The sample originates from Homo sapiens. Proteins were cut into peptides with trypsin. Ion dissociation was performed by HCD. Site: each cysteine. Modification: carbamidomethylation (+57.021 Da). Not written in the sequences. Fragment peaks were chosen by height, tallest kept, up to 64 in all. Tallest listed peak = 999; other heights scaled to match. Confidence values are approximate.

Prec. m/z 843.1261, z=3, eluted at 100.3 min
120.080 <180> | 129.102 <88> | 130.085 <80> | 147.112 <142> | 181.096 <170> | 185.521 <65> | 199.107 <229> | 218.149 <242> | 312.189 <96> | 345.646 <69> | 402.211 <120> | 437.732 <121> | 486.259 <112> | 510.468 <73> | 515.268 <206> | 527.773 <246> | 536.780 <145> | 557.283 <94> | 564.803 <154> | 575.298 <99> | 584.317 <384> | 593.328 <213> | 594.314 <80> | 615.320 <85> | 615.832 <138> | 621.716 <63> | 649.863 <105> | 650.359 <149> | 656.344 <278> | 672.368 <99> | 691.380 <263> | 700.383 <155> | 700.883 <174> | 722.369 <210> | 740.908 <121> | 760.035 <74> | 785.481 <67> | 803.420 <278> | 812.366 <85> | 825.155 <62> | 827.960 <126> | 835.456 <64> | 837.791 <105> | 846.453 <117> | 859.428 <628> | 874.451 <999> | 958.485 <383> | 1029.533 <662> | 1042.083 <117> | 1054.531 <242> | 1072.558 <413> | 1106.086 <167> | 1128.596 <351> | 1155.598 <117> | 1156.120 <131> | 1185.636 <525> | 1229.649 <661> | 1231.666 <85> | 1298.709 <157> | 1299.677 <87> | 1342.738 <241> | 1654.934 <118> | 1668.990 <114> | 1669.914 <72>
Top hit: [Acetyl]-RNPFVFAPTLLTVAVHFEEVAK
Estimated confidence: very high
Chemical formula: C120H183N29O31; Protein: Afamin (AFM, P43652); Protein positions: 169-190; Species: Homo sapiens
Labelled peaks: 147.11 (y1), 218.15 (y2), 575.30 (y5), 722.37 (y6), 859.43 (y7), 958.49 (y8), 1029.53 (y9), 515.27 (y9^2), 1128.60 (y10), 564.80 (y10^2), 1229.65 (y11), 615.32 (y11^2), 1342.74 (y12), 557.28 (b4), 656.34 (b5), 803.42 (b6), 402.21 (b6^2), 874.45 (b7), 437.73 (b7^2), 486.26 (b8^2), 1072.56 (b9), 536.78 (b9^2), 1185.64 (b10), 593.33 (b10^2), 1298.71 (b11), 649.86 (b11^2), 700.38 (b12^2), 1106.09 (b19^2), 1155.60 (b20^2), 129.10 (y1-H2O), 130.09 (y1-NH3), 1156.12 (y21-H2O^2), 1054.53 (b9-H2O), 527.77 (b9-H2O^2), 584.32 (b10-H2O^2), 691.38 (b12-H2O^2), 740.91 (b13-H2O^2), 846.45 (a7), 181.10 (int. PT-H2O), 199.11 (int. PT), 312.19 (int. PTL), 120.08 (imm(F)), 650.36 (b11^2 isotope), 700.88 (b12^2 isotope)